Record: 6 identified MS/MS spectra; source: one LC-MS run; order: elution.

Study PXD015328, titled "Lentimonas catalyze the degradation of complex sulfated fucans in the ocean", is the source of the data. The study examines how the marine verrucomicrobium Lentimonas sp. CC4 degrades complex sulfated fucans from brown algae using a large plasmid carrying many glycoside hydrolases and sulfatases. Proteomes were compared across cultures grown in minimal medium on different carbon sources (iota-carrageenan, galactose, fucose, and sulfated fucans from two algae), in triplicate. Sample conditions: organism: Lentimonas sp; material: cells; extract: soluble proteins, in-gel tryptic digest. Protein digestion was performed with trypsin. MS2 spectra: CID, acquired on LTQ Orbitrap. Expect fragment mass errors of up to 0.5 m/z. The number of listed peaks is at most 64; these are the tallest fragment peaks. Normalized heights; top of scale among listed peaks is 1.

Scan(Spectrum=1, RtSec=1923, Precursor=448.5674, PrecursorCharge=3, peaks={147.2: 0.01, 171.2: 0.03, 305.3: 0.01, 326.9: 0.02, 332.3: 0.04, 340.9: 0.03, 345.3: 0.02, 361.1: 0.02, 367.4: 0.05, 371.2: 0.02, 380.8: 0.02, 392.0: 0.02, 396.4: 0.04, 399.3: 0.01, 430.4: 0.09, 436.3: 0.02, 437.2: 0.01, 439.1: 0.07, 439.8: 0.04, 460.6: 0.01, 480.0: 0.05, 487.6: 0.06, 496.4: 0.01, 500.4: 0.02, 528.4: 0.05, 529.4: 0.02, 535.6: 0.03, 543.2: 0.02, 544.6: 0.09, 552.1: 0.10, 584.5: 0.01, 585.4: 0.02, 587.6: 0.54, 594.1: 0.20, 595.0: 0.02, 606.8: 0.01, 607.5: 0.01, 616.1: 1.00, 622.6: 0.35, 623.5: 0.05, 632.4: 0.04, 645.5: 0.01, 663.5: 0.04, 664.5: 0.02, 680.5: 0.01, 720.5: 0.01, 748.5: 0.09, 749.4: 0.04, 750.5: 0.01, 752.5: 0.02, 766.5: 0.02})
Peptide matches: {"LGAENVKGDDVAR": 0.99}
Calculated monoisotopic mass: 1342.6841 Da; Share of listed intensity explained: 53%; Measured neutral mass: 1342.680 Da
Fragment matches: 171.2 b2+ | 430.4 y8++ | 487.6 y9++ | 552.1 y10++ | 585.4 b12++ | 587.6 y11++ | 616.1 y12++ | 632.4 y6+

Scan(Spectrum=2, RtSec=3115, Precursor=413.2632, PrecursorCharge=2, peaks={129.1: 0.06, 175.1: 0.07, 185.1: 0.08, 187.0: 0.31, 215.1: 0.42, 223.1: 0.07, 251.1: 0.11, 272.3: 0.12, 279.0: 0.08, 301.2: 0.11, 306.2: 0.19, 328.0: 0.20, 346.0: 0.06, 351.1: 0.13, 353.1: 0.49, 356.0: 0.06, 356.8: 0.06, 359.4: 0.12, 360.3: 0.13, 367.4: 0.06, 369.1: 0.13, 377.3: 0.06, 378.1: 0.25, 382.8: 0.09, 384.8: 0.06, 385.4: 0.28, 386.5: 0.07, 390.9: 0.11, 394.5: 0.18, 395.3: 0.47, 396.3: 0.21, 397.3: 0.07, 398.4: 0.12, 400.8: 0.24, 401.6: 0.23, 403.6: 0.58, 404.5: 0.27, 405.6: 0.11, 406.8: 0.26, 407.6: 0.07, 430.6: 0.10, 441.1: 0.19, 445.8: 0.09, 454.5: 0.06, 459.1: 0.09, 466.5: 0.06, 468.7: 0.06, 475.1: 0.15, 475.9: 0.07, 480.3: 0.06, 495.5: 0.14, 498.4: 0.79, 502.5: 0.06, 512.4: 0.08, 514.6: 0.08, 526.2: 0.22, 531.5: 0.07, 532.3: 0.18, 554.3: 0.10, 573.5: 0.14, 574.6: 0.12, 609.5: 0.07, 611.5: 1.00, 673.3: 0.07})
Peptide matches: {"DVILIPR": 0.98}
Calculated monoisotopic mass: 824.5120 Da; Share of listed intensity explained: 35%; Measured neutral mass: 824.512 Da
Fragment matches: 175.1 y1+ | 187.0 a2+ | 215.1 b2+ | 272.3 y2+ | 306.2 y5++ | 328.0 b3+ | 385.4 y3+ | 386.5 y3+ isotope | 441.1 b4+ | 498.4 y4+ | 554.3 b5+ | 611.5 y5+

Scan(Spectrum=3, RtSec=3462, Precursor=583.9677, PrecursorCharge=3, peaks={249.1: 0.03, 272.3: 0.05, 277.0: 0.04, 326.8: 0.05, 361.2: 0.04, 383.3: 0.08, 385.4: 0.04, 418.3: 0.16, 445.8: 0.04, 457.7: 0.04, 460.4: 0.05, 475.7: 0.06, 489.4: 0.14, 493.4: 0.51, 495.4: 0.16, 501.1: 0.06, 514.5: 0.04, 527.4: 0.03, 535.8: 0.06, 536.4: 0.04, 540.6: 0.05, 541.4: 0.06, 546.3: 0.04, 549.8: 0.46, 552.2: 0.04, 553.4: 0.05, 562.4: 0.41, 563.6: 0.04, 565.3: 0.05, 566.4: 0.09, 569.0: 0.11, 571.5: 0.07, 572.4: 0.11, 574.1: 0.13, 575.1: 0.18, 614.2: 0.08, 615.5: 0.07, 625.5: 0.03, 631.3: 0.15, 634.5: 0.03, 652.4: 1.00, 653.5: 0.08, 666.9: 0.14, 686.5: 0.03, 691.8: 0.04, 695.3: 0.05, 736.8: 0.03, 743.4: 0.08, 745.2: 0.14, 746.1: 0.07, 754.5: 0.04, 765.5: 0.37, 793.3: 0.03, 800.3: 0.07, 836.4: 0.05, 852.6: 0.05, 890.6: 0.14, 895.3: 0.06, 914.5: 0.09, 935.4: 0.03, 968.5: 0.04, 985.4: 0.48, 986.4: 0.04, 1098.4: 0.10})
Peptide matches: {"IEEELGENAIYAGTLK": 0.99}
Calculated monoisotopic mass: 1748.8832 Da; Share of listed intensity explained: 58%; Measured neutral mass: 1748.881 Da
Fragment matches: 383.3 y7++ | 418.3 y4+ | 457.7 b8++ | 475.7 y9++ | 489.4 y5+ | 493.4 b9++ | 549.8 b10++ | 569.0 y11++ | 614.2 b5+ | 625.5 y12++ | 631.3 b11++ | 652.4 y6+ | 666.9 b12++ | 695.3 b13++ | 754.5 y14++ | 765.5 y7+ | 800.3 b7+ | 836.4 y8+ | 914.5 b8+ | 968.5 b9-NH3+ | 985.4 b9+ | 986.4 b9+ isotope

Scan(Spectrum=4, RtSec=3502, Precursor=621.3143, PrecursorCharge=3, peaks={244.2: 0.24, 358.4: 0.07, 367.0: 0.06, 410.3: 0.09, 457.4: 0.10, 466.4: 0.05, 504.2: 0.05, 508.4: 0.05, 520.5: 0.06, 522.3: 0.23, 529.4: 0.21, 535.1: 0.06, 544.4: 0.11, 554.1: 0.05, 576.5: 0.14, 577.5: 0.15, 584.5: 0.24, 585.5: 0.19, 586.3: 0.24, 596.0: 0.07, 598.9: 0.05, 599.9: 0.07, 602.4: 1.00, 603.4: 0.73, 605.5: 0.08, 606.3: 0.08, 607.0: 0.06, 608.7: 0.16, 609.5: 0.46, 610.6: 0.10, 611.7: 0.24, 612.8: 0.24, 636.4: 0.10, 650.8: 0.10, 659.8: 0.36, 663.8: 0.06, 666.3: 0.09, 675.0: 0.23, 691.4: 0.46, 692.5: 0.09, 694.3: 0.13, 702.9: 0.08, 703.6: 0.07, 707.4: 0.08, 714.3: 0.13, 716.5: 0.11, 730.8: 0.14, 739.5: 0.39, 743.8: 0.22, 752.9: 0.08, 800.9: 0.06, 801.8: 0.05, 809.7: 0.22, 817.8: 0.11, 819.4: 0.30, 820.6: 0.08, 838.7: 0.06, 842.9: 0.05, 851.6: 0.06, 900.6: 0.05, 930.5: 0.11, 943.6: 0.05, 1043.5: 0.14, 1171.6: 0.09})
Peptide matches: {"EVGVETGGSNIQFSVNPK": 0.99}
Calculated monoisotopic mass: 1860.9218 Da; Share of listed intensity explained: 42%; Measured neutral mass: 1860.921 Da
Fragment matches: 244.2 y2+ | 358.4 y3+ | 410.3 y7++ | 522.3 b11++ | 544.4 y5+ | 577.5 b12-H2O++ | 586.3 b12++ | 596.0 y11++ | 650.8 b13-H2O++ | 659.8 b13++ | 675.0 y13++ | 691.4 y6+ | 692.5 y6+ isotope | 694.3 b14-H2O++ | 703.6 b14++ | 739.5 y14++ | 743.8 b15-H2O++ | 752.9 b15++ | 800.9 b16-H2O++ | 817.8 y16++ | 819.4 y7+ | 820.6 y7+ isotope | 930.5 b10+ | 1043.5 b11+ | 1171.6 b12+

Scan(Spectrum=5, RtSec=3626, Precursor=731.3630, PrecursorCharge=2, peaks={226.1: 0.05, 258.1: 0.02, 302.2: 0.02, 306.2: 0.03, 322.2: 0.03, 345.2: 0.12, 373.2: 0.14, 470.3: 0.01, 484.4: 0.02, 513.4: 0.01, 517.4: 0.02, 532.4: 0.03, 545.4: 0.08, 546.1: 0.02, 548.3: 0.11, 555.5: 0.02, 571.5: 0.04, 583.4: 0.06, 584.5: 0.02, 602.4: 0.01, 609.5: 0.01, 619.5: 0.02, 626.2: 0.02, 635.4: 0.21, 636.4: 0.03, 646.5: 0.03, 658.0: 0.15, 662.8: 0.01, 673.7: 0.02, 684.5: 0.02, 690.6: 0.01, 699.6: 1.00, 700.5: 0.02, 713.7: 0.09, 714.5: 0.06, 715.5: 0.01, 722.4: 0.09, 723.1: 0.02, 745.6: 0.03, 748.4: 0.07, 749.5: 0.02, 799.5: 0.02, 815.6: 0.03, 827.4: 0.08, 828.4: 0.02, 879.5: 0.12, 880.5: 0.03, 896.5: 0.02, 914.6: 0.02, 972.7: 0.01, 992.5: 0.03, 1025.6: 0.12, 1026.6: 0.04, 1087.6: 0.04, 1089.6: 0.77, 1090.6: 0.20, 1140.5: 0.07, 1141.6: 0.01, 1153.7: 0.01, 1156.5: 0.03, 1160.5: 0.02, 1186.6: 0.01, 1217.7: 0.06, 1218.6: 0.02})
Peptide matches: {"FPGAPIMLSPEM(ox)R": 0.98}
Calculated monoisotopic mass: 1460.7156 Da; Share of listed intensity explained: 57%; Measured neutral mass: 1460.711 Da
Fragment matches: 302.2 b3+ | 322.2 y2+ | 345.2 a4+ | 373.2 b4+ | 470.3 b5+ | 545.4 y9++ | 548.3 y4+ | 583.4 b6+ | 584.5 b6+ isotope | 635.4 y5+ | 636.4 y5+ isotope | 658.0 y12++ | 722.4 p-H2O++ | 748.4 y6+ | 749.5 y6+ isotope | 799.5 a8+ | 827.4 b8+ | 828.4 b8+ isotope | 879.5 y7+ | 880.5 y7+ isotope | 914.6 b9+ | 992.5 y8+ | 1089.6 y9+ | 1090.6 y9+ isotope | 1140.5 b11+ | 1141.6 b11+ isotope | 1217.7 y11+ | 1218.6 y11+ isotope

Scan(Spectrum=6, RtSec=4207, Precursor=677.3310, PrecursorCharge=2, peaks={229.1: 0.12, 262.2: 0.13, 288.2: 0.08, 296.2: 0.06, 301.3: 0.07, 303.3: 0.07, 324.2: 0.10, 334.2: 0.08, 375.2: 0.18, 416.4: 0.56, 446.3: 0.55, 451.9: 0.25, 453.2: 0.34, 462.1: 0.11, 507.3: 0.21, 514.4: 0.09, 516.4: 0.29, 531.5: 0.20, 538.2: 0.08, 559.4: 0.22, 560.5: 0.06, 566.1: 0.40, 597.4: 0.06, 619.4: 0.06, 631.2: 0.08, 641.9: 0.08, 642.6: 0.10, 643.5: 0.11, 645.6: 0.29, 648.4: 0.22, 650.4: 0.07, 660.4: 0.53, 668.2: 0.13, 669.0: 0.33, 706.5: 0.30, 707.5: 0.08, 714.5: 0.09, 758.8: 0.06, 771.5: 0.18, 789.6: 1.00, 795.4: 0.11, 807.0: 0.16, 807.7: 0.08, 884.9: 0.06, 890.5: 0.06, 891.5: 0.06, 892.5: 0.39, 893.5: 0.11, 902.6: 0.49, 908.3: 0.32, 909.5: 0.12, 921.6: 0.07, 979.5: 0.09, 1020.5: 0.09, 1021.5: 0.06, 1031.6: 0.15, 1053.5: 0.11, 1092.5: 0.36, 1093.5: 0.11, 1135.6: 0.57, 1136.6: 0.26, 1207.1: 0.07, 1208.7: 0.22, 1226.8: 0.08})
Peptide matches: {"AM(ox)DQWFIALDK": 0.99}
Calculated monoisotopic mass: 1352.6435 Da; Share of listed intensity explained: 40%; Measured neutral mass: 1352.647 Da
Fragment matches: 262.2 y2+ | 334.2 b3+ | 375.2 y3+ | 446.3 y4+ | 462.1 b4+ | 559.4 y5+ | 560.5 y5+ isotope | 631.2 b5-NH3+ | 641.9 y10++ | 648.4 b5+ | 668.2 p-H2O++ | 706.5 y6+ | 707.5 y6+ isotope | 795.4 b6+ | 890.5 b7-H2O+ | 891.5 b7-NH3+ | 892.5 y7+ | 893.5 y7+ isotope | 908.3 b7+ | 909.5 b7+ isotope | 979.5 b8+ | 1020.5 y8+ | 1021.5 y8+ isotope | 1092.5 b9+ | 1093.5 b9+ isotope | 1135.6 y9+ | 1136.6 y9+ isotope